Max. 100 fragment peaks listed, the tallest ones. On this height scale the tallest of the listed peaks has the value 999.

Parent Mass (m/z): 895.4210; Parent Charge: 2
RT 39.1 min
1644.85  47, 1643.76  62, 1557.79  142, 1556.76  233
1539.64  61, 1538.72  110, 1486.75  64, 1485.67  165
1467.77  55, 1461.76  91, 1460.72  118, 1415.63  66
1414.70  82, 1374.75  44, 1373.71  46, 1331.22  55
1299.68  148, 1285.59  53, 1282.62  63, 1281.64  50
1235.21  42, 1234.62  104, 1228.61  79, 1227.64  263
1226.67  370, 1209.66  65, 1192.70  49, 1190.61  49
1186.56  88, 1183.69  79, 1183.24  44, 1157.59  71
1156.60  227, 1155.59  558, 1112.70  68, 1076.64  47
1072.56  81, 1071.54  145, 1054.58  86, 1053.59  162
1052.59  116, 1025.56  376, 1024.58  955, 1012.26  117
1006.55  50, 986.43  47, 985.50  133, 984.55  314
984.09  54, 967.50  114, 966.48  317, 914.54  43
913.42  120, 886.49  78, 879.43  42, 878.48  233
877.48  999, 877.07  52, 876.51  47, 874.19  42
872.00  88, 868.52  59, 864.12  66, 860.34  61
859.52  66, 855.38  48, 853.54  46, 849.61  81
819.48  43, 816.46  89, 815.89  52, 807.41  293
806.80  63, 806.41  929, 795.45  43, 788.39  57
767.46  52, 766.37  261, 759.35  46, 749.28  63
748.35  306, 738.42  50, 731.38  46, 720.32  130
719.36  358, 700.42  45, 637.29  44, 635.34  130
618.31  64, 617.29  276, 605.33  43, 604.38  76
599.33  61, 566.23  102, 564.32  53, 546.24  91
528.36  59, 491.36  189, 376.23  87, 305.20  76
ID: SLESFAMFASDLDAASK [0.99]
PTMs: none
Monoisotopic mass: 1788.8240 Da
Share of listed intensity explained: 79%
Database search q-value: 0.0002
What each peak is: y9+ at 877.48, y10+ at 1024.58, y8+ at 806.41, y11+ at 1155.59, y10+ iso1 at 1025.56, y12+ at 1226.67, y7+ at 719.36, b9-H2O+ at 966.48, b9+ at 984.55, b7-H2O+ at 748.35, b6-H2O+ at 617.29, y12+ iso1 at 1227.64, b7+ at 766.37, y9+ iso1 at 878.48, b15+ at 1556.76, y11+ iso1 at 1156.60, y5+ at 491.36, b14+ at 1485.67, b10-H2O+ at 1053.59, b12+ at 1299.68, b10+ at 1071.54, b15+ iso1 at 1557.79, b9+ iso1 at 985.50, y7+ iso1 at 720.32, b6+ at 635.34, b8+ at 913.42, y14+ at 1460.72, b9-H2O+ iso1 at 967.50, b15-H2O+ at 1538.72, b5-H2O+ at 546.24, y14+ iso1 at 1461.76, b11+ at 1186.56, y4+ at 376.23, b10-H2O+ iso1 at 1054.58, b13+ at 1414.70, b10+ iso1 at 1072.56, parent-H2O++ at 886.49, y6+ at 604.38, y3+ at 305.20, b13+ iso1 at 1415.63, y9-H2O+ at 859.52, y12-NH3+ at 1209.66, b14+ iso1 at 1486.75, b7-H2O+ iso1 at 749.28, b16+ at 1643.76, b15-H2O+ iso1 at 1539.64, y8-H2O+ at 788.39, b14-H2O+ at 1467.77, b5+ at 564.32, b7+ iso1 at 767.46, a7+ at 738.42, y10-H2O+ at 1006.55, b12-H2O+ at 1281.64, b16+ iso1 at 1644.85, y13+ at 1373.71, y13+ iso1 at 1374.75, b8+ iso1 at 914.54, y15++ at 795.45

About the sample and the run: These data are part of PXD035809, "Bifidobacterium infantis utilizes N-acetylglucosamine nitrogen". Organisms in this study: Bifidobacterium longum subsp. infantis and Bifidobacterium longum subsp. infantis ATCC 15697 = JCM 1222 = DSM 20088. The study tests whether Bifidobacterium longum subsp. infantis can use the nitrogen in N-acetylglucosamine (NAG), an amino sugar residue of human milk oligosaccharides, as a nitrogen source. The type strain was grown in modified MRS with complex nitrogen, L-cysteine only, or L-cysteine plus NAG, in triplicate. Some cultures carried 15N-labeled NAG or 15N-labeled L-cysteine so that incorporation into the proteome could be tracked and compared. Conditions of this sample: strain: ATCC 15697 (UMA 272); material: cells; medium: modified MRS with L-cysteine 0.03% only; time: mid-exponential phase. The digest was prepared with trypsin. Instrument | Orbitrap Fusion. Fragment tolerance: 0.5 m/z.